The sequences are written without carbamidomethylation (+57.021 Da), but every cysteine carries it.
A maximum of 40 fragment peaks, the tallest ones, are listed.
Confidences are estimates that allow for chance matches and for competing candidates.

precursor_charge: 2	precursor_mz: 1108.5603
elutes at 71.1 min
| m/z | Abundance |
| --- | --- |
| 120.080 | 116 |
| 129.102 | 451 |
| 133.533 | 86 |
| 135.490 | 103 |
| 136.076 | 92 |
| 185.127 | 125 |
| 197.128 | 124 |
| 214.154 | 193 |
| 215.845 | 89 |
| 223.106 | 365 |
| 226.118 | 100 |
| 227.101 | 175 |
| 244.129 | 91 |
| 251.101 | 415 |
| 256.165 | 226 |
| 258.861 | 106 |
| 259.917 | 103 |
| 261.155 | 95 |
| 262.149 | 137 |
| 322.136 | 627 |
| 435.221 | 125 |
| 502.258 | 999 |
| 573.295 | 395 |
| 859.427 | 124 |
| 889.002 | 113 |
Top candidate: SYALLDENKYTFVVAPGSNK - very likely, 90%
Mods: none | Elemental formula: C101H154N24O32 | Precursor error: -4.5 ppm | Matched intensity: 72% | Bonds covered: 6 of 19 | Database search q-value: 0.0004 | Protein: Large ribosomal subunit protein uL23 (rplW, Q9L0D8) | Taxon: Streptomyces coelicolor | Neutral mass: 2215.106 Da
Interpreted peaks: y2 261.155, y5 502.258, y6 573.295, b2 251.101, b3 322.136, b4 435.221, y1-H2O 129.102, y2-NH3 244.129, a2 223.106, internal AL 185.127, internal APG 226.118, Imm-F 120.080, Imm-Y 136.076

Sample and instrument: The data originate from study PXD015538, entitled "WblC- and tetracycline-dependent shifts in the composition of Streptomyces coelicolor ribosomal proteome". Derived from Streptomyces coelicolor A3(2). Sample details: strain: A3(2); material: 70S ribosome fraction; genotype: wblC deletion mutant; treatment: tetracycline; dose: 0.25 µg/ml; time: 2 h. The proteins were cleaved with trypsin. Run on Q Exactive, fragmented with HCD.